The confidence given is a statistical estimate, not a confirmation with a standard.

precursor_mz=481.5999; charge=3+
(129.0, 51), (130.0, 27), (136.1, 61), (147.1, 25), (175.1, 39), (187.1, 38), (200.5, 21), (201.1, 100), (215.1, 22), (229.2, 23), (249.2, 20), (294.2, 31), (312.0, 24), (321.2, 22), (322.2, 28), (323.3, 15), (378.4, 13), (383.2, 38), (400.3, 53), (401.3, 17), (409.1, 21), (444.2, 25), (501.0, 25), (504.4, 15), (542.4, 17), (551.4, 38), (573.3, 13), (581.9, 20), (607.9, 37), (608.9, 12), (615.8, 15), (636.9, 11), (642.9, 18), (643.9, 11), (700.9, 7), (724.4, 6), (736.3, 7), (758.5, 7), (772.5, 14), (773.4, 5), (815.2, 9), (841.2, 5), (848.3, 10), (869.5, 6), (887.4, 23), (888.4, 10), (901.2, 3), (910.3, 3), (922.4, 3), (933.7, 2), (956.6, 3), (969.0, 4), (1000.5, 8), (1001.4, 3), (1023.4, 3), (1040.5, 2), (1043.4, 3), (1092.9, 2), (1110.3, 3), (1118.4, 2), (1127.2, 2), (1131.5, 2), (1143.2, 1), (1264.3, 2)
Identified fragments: 175.1 y(1), 400.3 y(3), 322.2 y(5)(2+), 772.5 y(6), 887.4 y(7), 444.2 y(7)(2+), 1000.5 y(8), 501.0 y(8)(2+), 551.4 y(9)(2+), 607.9 y(10)(2+), 229.2 b(2), 1043.4 b(9), 383.2 y(3)-NH3, 869.5 y(7)-H2O, 542.4 y(9)-H2O(2+), 201.1 a(2), 401.3 y(3) iso1, 773.4 y(6) iso1, 888.4 y(7) iso1, 1001.4 y(8) iso1
Top hit: DLLTLDEKDPKR (almost certain)
Modifications: none
Formula: C62H107N17O22
Error: +0.1 ppm
Bonds covered: 8 of 11
Measured neutral mass: 1441.778 Da

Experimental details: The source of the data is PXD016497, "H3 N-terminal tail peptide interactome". Organism: Xenopus laevis. Sample details: material: egg extract; extract: biotinylated H3.3 N-terminal tail peptide pull-down, streptavidin beads. enzyme=trypsin. Data were collected with HCD fragmentation on Orbitrap Fusion. Fragment m/z values are accurate only to about 0.5.